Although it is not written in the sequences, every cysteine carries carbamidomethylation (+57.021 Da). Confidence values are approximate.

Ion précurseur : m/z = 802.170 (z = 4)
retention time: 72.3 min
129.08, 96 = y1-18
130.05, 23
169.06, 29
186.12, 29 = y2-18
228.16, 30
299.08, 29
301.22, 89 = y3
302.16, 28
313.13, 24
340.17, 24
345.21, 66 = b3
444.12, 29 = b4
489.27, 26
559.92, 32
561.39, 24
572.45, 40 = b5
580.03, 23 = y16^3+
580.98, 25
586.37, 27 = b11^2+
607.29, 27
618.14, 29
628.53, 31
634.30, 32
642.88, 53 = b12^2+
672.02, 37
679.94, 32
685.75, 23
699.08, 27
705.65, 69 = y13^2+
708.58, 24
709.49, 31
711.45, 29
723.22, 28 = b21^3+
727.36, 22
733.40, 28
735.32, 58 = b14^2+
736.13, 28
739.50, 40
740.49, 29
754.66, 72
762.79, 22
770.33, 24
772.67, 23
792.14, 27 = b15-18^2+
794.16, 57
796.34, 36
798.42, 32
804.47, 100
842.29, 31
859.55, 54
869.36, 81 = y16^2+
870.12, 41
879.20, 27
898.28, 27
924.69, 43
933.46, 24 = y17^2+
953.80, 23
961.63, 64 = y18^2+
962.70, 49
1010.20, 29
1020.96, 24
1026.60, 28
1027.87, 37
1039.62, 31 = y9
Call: KTDVKPGNAMELGQMPVGTIVHNVEMKPGK
Chance of being right: 90%
Also possible: nothing close
PTMs: none; Chemical formula: C138H233N39O42S3; Theoretical neutral mass: 3204.6457 Da; Neutral mass: 3204.651 Da

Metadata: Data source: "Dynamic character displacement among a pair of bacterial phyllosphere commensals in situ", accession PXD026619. The study covers Rhizobium sp. Leaf68 and Sphingomonas sp. Leaf257. The sample was digested using trypsin. Fragment spectra were generated by HCD and measured on Orbitrap Fusion. Expect fragment mass errors of up to 0.5 m/z.